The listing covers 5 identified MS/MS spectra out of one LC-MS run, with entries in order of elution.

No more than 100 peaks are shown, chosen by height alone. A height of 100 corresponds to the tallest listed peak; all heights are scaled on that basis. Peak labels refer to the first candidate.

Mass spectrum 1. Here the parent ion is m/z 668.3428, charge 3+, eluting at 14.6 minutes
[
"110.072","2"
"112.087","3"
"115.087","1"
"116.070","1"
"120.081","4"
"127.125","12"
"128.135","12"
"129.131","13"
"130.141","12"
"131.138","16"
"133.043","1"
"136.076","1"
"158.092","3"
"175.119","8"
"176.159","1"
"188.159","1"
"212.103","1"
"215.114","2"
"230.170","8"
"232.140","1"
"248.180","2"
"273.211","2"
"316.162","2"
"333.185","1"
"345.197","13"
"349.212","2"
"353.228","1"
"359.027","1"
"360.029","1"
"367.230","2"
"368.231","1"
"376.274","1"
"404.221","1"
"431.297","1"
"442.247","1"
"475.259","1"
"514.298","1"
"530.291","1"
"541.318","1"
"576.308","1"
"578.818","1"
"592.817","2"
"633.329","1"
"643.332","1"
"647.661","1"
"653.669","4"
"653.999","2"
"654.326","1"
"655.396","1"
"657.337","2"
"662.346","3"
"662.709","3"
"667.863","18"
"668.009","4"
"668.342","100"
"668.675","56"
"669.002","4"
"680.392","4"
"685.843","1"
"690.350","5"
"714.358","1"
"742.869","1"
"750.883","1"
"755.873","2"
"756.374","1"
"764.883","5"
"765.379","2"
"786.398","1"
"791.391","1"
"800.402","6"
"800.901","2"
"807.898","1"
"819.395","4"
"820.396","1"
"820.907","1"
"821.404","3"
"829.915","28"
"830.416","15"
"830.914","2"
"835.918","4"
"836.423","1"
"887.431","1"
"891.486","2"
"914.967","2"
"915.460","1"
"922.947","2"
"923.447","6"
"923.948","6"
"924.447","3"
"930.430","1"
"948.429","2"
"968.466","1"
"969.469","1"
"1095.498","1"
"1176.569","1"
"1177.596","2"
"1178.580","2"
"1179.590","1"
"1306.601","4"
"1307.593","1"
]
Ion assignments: imm(R-NH3) (112.087) | imm(F) (120.081) | reporter (127.125) | reporter (128.135) | reporter (129.131) | reporter (130.141) | reporter (131.138) | y1-NH3+ (158.092) | y1+ (175.119) | int(PN) (212.103) | y2-NH3+ (215.114) | cleaved tag (230.170) | y2+ (232.140) | y3-NH3+ (316.162) | y3+ (333.185) | b1+ (345.197) | b4++ (349.212) | int(PVR) (353.228) | y4+ (404.221) | b2+ (442.247) | y5+ (475.259) | b3+ (541.318) | y6+ (576.308) | b8++ (592.817) | y7+ (633.329) | b9++ (657.337) | precursor-H2O+++ (662.346) | precursor+++ (668.342) | precursor+++ M+1 (668.675) | b4-NH3+ (680.392) | b10++ (685.843) | y8+ (690.350) | b11++ (714.358) | b12-H2O++ (755.873) | b12-H2O++ M+1 (756.374) | b12++ (764.883) | b12++ M+1 (765.379) | b13-H2O++ (791.391) | b13++ (800.402) | b13++ M+1 (800.901) | y9+ (819.395) | y9+ M+1 (820.396) | y16-NH3++ (821.404) | y16++ (829.915) | y16++ M+1 (830.416) | y16++ M+2 (830.914) | b14++ (835.918) | b14++ M+1 (836.423) | b6-NH3+ (891.486) | b16++ (914.967) | y10-H2O+ (930.430) | y10+ (948.429) | y11+ (1095.498) | y13+ (1306.601)
Possible peptides: {"(tmt)-DPVRPNFEEGGTAATGR": "99%"}
Calculated mass: 2002.0071 Da
Error: -0.3 ppm

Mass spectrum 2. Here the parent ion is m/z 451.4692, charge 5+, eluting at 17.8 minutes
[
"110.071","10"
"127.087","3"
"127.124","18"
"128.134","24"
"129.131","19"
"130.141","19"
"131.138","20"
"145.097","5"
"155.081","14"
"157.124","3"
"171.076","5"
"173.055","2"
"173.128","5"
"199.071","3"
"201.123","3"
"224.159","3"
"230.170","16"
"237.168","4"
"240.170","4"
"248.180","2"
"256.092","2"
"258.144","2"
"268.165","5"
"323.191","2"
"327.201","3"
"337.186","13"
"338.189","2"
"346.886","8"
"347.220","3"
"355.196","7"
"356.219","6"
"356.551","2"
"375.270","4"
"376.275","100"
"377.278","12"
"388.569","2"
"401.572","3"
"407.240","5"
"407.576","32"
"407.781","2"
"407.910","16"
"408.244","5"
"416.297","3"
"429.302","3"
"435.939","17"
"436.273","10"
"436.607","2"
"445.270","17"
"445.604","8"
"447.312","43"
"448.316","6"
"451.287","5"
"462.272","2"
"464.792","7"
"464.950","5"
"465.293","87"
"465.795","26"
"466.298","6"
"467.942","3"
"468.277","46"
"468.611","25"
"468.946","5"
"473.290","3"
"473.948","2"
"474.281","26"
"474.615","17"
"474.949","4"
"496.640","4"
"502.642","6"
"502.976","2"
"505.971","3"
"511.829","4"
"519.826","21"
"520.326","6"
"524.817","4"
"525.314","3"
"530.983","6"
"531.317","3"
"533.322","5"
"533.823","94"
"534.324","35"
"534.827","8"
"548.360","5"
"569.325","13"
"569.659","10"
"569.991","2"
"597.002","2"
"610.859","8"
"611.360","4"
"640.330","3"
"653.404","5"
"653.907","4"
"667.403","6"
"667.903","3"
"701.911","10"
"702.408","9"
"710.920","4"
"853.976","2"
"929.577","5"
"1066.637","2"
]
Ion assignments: imm(H) (110.071) | int(PG-CO) (127.087) | reporter (127.124) | reporter (128.134) | reporter (129.131) | reporter (130.141) | reporter (131.138) | int(PG) (155.081) | int(GD) (173.055) | int(LS-CO) (173.128) | int(LS) (201.123) | y2++ (224.159) | cleaved tag (230.170) | int(GLS) (258.144) | int(PGL) (268.165) | y4-H2O++ (323.191) | int(PGLS) (355.196) | b5+++ (356.219) | b5+++ M+1 (356.551) | y1+ (376.275) | y1+ M+1 (377.278) | b6+++ (388.569) | b7+++ (407.576) | b3++ (407.781) | b7+++ M+1 (407.910) | b7+++ M+2 (408.244) | y2-H2O+ (429.302) | b8+++ (445.270) | b8+++ M+1 (445.604) | y2+ (447.312) | y2+ M+1 (448.316) | b4++ (465.293) | b4++ M+1 (465.795) | b4++ M+2 (466.298) | int(PGLSI) (468.277) | b9+++ (474.281) | b9+++ M+1 (474.615) | b9+++ M+2 (474.949) | b5-H2O++ (524.817) | b5-H2O++ M+1 (525.314) | b11+++ (530.983) | b11+++ M+1 (531.317) | b5++ (533.823) | b5++ M+1 (534.324) | b5++ M+2 (534.827) | y3+ (548.360) | b12+++ (569.325) | b12+++ M+1 (569.659) | b12+++ M+2 (569.991) | b7++ (610.859) | b7++ M+1 (611.360) | b8++ (667.403) | b8++ M+1 (667.903) | b9-H2O++ (701.911) | b9-H2O++ M+1 (702.408) | b9++ (710.920) | b4+ (929.577) | b5+ (1066.637)
Possible peptides: {"(tmt)-IK(tmt)NDHPGLSIGDTAK(tmt)": "99%"}
Calculated mass: 2252.3097 Da
Error: -0.0 ppm
Species: Gallus gallus

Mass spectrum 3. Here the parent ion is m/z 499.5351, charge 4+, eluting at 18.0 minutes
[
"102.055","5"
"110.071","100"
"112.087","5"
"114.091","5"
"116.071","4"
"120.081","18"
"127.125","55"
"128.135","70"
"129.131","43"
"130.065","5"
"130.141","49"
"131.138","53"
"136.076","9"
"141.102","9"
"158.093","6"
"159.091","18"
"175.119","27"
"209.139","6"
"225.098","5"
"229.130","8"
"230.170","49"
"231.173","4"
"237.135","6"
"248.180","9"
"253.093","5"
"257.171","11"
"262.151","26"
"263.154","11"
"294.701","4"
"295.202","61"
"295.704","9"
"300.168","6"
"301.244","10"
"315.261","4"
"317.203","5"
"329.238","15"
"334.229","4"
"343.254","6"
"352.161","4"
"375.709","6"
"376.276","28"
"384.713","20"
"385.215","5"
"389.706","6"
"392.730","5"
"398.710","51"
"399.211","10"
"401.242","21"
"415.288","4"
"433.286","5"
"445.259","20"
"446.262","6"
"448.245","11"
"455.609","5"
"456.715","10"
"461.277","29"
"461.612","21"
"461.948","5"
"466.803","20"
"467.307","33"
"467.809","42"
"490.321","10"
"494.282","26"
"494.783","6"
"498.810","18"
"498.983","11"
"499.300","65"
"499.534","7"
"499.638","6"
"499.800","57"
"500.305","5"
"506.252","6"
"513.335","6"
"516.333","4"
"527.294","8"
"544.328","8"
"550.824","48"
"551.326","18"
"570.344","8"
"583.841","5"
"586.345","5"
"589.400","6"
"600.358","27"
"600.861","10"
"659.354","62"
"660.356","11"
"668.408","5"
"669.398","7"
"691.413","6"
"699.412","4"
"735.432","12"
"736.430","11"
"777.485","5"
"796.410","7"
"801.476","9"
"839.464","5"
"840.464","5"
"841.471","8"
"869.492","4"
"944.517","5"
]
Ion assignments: imm(H) (110.071) | imm(R-NH3) (112.087) | reporter (127.125) | reporter (128.135) | reporter (129.131) | reporter (130.141) | reporter (131.138) | y1-NH3+ (158.093) | imm(W) (159.091) | y1+ (175.119) | int(HV-CO) (209.139) | int(DH-CO) (225.098) | cleaved tag (230.170) | cleaved tag M+1 (231.173) | int(HV) (237.135) | int(DH) (253.093) | y3++ (295.202) | y3++ M+1 (295.704) | int(IW) (300.168) | b1+ (317.203) | int(VDH) (352.161) | b5-H2O++ (389.706) | y5-NH3++ (392.730) | b5++ (398.710) | b5++ M+1 (399.211) | y5++ (401.242) | int(GK(tmt)) (415.288) | b2+ (445.259) | b2+ M+1 (446.262) | b6++ (448.245) | y6++ (494.282) | y6++ M+1 (494.783) | precursor++++ (499.534) | a3+ (516.333) | b3+ (544.328) | y7++ (550.824) | y7++ M+1 (551.326) | y3+ (589.400) | y8++ (600.358) | y8++ M+1 (600.861) | b4+ (659.354) | b4+ M+1 (660.356) | b5+ (796.410) | y5+ (801.476)
Possible peptides: {"(tmt)-SQVDHVIWPDGK(tmt)R": "99%"}
Calculated mass: 1994.1103 Da
Error: +0.5 ppm

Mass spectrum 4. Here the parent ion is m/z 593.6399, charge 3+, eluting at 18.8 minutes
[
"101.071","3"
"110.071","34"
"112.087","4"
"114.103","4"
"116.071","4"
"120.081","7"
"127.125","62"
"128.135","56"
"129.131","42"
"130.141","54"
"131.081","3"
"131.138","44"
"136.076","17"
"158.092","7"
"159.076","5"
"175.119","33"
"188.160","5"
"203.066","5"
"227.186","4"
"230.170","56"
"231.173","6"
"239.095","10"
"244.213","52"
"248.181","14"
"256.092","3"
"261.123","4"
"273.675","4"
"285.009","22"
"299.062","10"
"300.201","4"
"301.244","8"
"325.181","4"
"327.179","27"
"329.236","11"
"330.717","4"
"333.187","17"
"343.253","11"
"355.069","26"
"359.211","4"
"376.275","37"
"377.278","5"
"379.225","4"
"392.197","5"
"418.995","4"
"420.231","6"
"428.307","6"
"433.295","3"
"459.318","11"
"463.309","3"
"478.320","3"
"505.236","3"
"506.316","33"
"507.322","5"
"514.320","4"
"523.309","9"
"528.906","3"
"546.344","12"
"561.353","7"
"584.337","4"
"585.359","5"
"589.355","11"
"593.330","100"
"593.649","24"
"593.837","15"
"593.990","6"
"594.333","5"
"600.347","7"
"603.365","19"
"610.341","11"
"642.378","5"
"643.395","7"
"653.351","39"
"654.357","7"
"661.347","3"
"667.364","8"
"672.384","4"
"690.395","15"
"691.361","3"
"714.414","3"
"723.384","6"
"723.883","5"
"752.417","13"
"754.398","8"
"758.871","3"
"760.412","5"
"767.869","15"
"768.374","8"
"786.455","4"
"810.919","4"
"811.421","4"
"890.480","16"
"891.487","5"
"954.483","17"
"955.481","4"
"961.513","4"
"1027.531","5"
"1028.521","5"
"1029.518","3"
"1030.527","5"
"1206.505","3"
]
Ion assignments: reporter (127.125) | reporter (128.135) | reporter (129.131) | reporter (130.141) | reporter (131.138) | imm(Y) (136.076) | cleaved tag (230.170) | cleaved tag M+1 (231.173) | y4-H2O++ (325.181) | b1+ (343.253) | y1+ (376.275) | y1+ M+1 (377.278) | a2+ (478.320) | b2+ (506.316) | b2+ M+1 (507.322) | y2+ (523.309) | y3-CH4SO+ (546.344) | b3-CH4SO+ (589.355) | y4-CH4SO+ (603.365) | y3+ (610.341) | b3+ (653.351) | b3+ M+1 (654.357) | y4+ (667.364) | y5-CH4SO+ (690.395) | b4+ (752.417) | y5+ (754.398) | b6-CH4SO+ (890.480) | b6-CH4SO+ M+1 (891.487) | b6+ (954.483) | b6+ M+1 (955.481) | b7-CH4SO+ (961.513)
Possible peptides: {"(tmt)-LYM(ox)VSDASGSM(ox)K(tmt)": "99%"}
Calculated mass: 1777.8996 Da
Error: -1.0 ppm
Species: Gallus gallus

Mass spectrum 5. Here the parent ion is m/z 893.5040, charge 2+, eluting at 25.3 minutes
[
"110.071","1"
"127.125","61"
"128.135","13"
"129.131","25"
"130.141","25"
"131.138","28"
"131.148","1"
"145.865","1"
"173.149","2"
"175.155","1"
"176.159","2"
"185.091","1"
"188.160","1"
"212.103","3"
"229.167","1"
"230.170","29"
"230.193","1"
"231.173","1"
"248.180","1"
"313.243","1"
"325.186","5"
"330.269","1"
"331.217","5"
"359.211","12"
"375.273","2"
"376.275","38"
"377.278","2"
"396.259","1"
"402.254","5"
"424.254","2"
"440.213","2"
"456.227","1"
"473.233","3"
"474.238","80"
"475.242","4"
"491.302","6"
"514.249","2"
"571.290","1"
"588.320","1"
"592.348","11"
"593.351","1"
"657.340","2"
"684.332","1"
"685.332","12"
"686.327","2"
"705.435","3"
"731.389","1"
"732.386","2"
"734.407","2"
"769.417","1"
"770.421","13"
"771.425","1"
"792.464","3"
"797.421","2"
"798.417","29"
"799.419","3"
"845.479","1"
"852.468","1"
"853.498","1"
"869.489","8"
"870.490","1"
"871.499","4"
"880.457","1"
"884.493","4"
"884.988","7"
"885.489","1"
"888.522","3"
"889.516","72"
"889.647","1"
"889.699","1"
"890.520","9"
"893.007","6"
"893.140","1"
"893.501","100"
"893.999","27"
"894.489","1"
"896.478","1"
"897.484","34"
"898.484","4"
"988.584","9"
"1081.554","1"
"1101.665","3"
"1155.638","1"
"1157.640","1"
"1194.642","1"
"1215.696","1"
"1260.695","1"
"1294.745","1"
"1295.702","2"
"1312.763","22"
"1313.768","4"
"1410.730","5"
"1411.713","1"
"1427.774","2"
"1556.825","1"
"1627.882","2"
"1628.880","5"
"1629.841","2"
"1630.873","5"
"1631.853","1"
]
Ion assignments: reporter (127.125) | reporter (128.135) | reporter (129.131) | reporter (130.141) | reporter (131.138) | reporter (131.148) | int(PS) (185.091) | int(PN) (212.103) | cleaved tag (230.170) | cleaved tag M+1 (231.173) | int(PNL) (325.186) | a1+ (331.217) | b1+ (359.211) | y1+ (376.275) | y1+ M+1 (377.278) | int(PNLV) (424.254) | int(DPNL) (440.213) | b2-H2O+ (456.227) | b2+ (474.238) | b2+ M+1 (475.242) | y2+ (491.302) | int(PSITD) (514.249) | b3+ (571.290) | y3+ (592.348) | y3+ M+1 (593.351) | a4+ (657.340) | b4+ (685.332) | y4+ (705.435) | a5+ (770.421) | a5+ M+1 (771.425) | y5+ (792.464) | b5+ (798.417) | b5+ M+1 (799.419) | a6+ (869.489) | a6+ M+1 (870.490) | y6-H2O+ (871.499) | b6-NH3+ (880.457) | precursor-H2O++ (884.493) | precursor-NH3++ (884.988) | precursor-NH3++ M+1 (885.489) | y6+ (889.516) | y6+ M+1 (890.520) | precursor++ (893.501) | precursor++ M+1 (893.999) | b6+ (897.484) | b6+ M+1 (898.484) | y7+ (988.584) | y8+ (1101.665) | b9+ (1194.642) | y10-H2O+ (1294.745) | b10+ (1295.702) | y10+ (1312.763) | y10+ M+1 (1313.768) | b11+ (1410.730)
Possible peptides: {"(tmt)-EDPNLVPSITDK(tmt)": "99%"}
Calculated mass: 1784.9926 Da
Error: +0.5 ppm
Species: Gallus gallus

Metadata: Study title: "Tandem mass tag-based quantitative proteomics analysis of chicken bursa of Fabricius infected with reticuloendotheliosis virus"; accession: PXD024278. Material from Gallus gallus was analysed. Experimental condition: strain: specific-pathogen-free chicken; material: bursa of Fabricius; fraction: 5. Enzyme used for proteolysis: trypsin. Note that the data were acquired on Q Exactive Plus with HCD fragmentation.